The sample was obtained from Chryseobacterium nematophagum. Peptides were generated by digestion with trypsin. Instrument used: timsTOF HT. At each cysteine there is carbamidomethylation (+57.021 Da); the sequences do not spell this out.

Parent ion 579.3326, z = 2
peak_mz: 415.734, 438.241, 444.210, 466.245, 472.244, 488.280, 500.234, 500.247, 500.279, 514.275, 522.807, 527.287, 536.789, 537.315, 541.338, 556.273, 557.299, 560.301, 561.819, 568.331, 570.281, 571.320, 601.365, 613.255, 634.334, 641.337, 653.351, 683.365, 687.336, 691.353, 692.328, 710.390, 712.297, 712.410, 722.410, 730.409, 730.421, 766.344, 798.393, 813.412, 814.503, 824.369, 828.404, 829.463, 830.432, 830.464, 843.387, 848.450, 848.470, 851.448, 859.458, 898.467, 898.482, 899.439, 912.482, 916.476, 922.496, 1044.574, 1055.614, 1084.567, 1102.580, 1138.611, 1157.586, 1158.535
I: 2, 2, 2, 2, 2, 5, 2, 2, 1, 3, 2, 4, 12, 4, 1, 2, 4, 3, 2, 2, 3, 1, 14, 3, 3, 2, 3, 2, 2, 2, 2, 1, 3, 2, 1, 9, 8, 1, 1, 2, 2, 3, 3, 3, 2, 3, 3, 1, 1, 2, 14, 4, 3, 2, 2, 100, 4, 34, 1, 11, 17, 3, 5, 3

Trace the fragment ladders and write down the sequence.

For precursor m/z 579.3326 and charge 2+: neutral mass 1156.651 Da.

Reading from the C-terminal end, the y series starts at water plus a proton (19.018):
y? 488.280: +469.262 = an unassigned stretch
y? 601.365: +113.085 = L/I
y? 730.409: +129.044 = E
y? 859.458: +129.049 = E
y? 916.476: +57.018 = G
y? 1044.574: +128.098 = K
From the final y ion to the whole peptide (MH+): 113.08 = L/I

Partial sequence: LKGEEL(469.262 Da). L = Leu or Ile.

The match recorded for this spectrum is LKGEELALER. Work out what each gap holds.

ALER accounts for the 469.262 gap (calc. 469.265).
Its calculated mass is 1156.645 Da, and the precursor gives 1156.651.

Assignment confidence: 99%
Assignments: 488.280 = y4 | 601.365 = y5 | 730.409 = y6 | 859.458 = y7 | 916.476 = y8 | 1044.574 = y9 | 557.299 = b5 | 712.410 = y6-H2O | 898.467 = y8-H2O | 899.439 = y8-NH3 | 514.275 = y9-NH3++ | 653.351 = b6-NH3 | 444.210 = int KGEE